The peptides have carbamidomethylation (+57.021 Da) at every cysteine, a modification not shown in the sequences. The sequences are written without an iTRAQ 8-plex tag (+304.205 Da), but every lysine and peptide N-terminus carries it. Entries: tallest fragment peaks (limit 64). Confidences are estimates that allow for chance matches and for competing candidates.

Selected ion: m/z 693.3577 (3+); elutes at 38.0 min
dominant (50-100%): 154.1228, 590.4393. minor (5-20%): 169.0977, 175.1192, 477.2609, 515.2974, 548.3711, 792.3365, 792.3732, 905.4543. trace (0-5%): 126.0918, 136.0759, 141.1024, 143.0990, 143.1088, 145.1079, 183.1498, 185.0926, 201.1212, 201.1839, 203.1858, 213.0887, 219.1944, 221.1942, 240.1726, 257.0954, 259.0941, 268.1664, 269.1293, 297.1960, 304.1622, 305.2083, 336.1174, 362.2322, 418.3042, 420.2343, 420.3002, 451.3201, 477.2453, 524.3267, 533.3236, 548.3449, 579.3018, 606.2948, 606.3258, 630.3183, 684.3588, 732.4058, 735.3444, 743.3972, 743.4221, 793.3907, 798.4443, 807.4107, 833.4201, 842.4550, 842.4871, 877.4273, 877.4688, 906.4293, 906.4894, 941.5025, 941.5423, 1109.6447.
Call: GDEEGIPAVVIDM[Oxidation]SGLR
Probability correct: 90%
Molecular formula: C81[13C]7H148N23[15N]O31S; Theoretical neutral mass: 2077.0668 Da; Cleavages seen: 10 of 16; Neutral mass: 2077.051 Da; Residues the ladder does not order: P7-V9, I11-D12, M13-L16
Ion assignments: 175.1192 is y(1); 579.3018 is y(5); 807.4107 is y(7); 906.4894 is y(8); 362.2322 is b(1); 477.2609 is b(2); 606.2948 is b(3); 735.3444 is b(4); 792.3732 is b(5); 905.4543 is b(6); 515.2974 is y(5)-64; 630.3183 is y(6)-64; 941.5423 is y(9)-64

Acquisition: Species: Felis catus. The sample: time: 7 days post-infection. Digestion was done with trypsin. These spectra were measured on TripleTOF 5600.